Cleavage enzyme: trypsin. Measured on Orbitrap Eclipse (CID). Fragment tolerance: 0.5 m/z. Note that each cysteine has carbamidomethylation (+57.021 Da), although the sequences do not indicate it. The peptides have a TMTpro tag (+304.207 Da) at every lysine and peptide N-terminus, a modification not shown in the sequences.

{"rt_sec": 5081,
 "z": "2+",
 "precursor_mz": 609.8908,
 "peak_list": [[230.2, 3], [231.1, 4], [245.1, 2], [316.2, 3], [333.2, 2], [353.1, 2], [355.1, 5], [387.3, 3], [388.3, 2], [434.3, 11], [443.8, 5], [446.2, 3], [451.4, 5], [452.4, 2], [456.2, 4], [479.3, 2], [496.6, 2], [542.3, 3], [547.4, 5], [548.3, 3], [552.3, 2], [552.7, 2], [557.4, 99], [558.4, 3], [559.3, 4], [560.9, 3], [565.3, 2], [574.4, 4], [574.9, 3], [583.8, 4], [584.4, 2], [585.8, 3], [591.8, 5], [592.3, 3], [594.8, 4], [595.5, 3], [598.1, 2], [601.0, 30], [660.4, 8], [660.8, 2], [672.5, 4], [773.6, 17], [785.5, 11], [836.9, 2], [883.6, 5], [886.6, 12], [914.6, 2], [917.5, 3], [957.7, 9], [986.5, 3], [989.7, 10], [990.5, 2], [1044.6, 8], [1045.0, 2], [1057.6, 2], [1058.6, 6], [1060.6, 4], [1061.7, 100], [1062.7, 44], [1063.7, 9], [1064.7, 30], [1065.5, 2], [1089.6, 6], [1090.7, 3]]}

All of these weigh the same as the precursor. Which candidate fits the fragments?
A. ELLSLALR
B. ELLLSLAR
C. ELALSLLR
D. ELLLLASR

D. Per candidate, the matched b and y ions number 7 for A, 9 for B, 7 for C and 12 for D.

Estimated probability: 0.99
Identified fragments: {"601.0": "parent-H2O 2+", "773.6": "b4", "886.6": "b5", "785.5": "y7", "434.3": "b1", "957.7": "b6", "660.4": "b3", "1044.6": "b7", "547.4": "b2", "559.3": "y5", "672.5": "y6", "446.2": "y4", "316.2": "y3-NH3", "542.3": "y5-NH3", "245.1": "y2-NH3", "333.2": "y3"}